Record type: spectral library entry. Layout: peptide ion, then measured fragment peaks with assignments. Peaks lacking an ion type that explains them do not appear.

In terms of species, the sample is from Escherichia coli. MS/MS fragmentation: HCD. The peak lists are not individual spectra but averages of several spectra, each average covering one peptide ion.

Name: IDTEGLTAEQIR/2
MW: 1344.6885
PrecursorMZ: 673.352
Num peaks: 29
175.119 8 y_1
201.123 12 a_2
203.103 11 int TE-28
213.087 5 int TE-18
217.082 7 int DT
229.118 35 b_2
231.097 17 int TE
288.119 11 int TEG
288.203 5 y_2
312.155 10 b_3-18
330.166 13 b_3
403.146 8 int DTEG
416.261 10 y_3
441.198 6 b_4-18
498.219 9 b_5-18
516.230 9 b_5
545.304 18 y_4
550.292 7 y_10-18(2+)
607.807 5 y_11-18(2+)
616.342 38 y_5
664.346 5 precursor-18(2+)
717.389 100 y_6
830.474 24 y_7
869.485 4 y_8-18
887.494 99 y_8
1016.537 28 y_9
1117.584 26 y_10
1214.607 4 y_11-18
1232.613 23 y_11
Posterior probability: 99%